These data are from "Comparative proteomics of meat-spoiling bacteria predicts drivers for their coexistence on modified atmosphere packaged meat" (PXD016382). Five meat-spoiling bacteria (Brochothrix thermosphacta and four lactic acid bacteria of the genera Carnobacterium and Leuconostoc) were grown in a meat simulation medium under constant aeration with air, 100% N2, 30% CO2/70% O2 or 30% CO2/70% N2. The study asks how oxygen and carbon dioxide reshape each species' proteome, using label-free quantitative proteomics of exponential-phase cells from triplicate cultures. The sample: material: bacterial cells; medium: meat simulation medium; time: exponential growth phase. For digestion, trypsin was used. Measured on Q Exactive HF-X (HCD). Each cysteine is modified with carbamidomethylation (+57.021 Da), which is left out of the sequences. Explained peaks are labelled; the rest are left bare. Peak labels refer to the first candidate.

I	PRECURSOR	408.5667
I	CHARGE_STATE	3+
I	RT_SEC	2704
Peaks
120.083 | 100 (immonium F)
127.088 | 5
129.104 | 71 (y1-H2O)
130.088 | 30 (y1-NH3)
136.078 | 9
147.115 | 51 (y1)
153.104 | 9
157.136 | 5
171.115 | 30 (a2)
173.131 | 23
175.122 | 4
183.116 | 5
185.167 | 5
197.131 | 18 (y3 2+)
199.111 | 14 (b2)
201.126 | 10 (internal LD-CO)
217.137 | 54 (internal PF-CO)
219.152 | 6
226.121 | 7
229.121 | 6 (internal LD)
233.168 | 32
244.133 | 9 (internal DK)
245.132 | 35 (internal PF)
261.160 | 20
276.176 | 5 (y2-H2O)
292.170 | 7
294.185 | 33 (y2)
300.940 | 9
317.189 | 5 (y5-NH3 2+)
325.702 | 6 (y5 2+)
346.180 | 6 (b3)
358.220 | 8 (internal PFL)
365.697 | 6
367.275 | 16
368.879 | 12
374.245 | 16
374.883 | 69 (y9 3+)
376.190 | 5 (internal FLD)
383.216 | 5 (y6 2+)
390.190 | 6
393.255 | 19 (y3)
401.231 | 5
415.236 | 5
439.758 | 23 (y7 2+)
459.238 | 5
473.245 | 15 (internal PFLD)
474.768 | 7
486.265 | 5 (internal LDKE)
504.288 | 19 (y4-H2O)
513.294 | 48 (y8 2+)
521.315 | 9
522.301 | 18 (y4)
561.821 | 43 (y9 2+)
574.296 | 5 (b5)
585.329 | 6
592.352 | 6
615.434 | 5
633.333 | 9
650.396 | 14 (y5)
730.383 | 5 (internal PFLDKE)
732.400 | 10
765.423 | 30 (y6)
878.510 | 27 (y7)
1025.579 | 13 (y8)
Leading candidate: TPFLDKEVFK, 0.99
Mods: none | Precursor mass error: +15.1 ppm | Observed mass: 1222.678 Da | Order not fixed by the main ion series: none